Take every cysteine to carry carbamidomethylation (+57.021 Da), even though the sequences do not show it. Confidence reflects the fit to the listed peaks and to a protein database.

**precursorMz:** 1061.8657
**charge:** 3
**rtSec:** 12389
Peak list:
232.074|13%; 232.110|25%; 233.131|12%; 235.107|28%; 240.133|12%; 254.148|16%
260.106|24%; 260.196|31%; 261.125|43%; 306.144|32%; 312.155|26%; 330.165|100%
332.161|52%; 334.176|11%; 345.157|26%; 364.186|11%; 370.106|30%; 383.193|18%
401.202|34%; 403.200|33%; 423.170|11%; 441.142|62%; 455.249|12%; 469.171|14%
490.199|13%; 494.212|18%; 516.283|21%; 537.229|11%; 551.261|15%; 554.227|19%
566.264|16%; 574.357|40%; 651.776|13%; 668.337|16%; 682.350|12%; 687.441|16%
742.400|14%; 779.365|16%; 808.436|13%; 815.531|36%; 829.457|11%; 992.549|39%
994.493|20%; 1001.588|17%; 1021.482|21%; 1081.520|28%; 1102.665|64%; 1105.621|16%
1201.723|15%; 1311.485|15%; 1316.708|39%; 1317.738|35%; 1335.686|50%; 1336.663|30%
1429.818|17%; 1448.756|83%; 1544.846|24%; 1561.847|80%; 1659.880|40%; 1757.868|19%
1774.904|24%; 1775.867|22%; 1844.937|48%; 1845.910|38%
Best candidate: SELACVYAALM[Oxidation]LADDDIDVTADKINTVLK
Conf.: 0.99
Mass error: +0.8 ppm | Intensity explained: 41% | Source protein: Large ribosomal subunit protein P1 (G4VJS1) | Protein positions: 4-32 | Organism: Schistosoma mansoni | Observed mass: 3182.575 Da | Order not fixed by the main ion series: S1-L3, C5-L12, I17-D18, A21-D22, N25-V27, L28-K29
Interpreted peaks:
260.196,y2+
306.144,YAA internal
312.155,b3-H2O+
330.165,b3+
332.161,ALM[Oxidation] internal
334.176,VYA internal
345.157,LAC internal
383.193,b4-H2O+
401.202,b4+
403.200,AALM[Oxidation] internal
423.170,CVY internal
574.357,y5+
687.441,y6+
815.531,y7+
1001.588,y9+
1102.665,y10+
1201.723,y11+
1429.818,y13+
1544.846,y14+
1659.880,y15+
1757.868,y16-NH3+
1774.904,y16+
1845.910,y17+

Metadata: Sample: Schistosoma mansoni. Experimental condition: material: male head; time: adult, 45 days after mouse infection; sex: male. The proteins had been digested by trypsin.